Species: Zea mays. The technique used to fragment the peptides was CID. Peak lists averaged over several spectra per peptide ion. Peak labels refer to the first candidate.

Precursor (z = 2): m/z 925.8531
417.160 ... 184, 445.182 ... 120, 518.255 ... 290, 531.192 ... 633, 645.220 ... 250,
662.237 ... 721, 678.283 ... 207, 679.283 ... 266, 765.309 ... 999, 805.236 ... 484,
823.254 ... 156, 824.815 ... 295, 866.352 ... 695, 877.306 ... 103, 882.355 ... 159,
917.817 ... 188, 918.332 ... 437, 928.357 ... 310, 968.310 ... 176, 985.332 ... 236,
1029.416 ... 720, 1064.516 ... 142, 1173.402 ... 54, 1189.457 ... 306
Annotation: 518.255 y4, 678.283 y5 +C[Carbamidomethyl], 765.309 y6 +S, 866.352 y7 +T, 1029.416 y8 +Y, 1189.457 y9 +C[Carbamidomethyl], 824.815 y13^2, 417.160 b4, 531.192 b5 +N, 662.237 b6 +M, 985.332 b8 +C[Carbamidomethyl]Y, 1173.402 b10 +TS, 645.220 b6-17, 805.236 b7-17, 968.310 b8-17
Best hit: SDVDNMC[Carbamidomethyl]YTSC[Carbamidomethyl]DEVR
Assignment confidence: secure, 99%
Modified residues: carbamidomethylation on C7 and carbamidomethylation on C11
Elemental formula: C71H111N21O31S3
Theoretical neutral mass: 1849.6917 Da
Order not shown by the fragments: S1-D2, V3-D4, D12-R15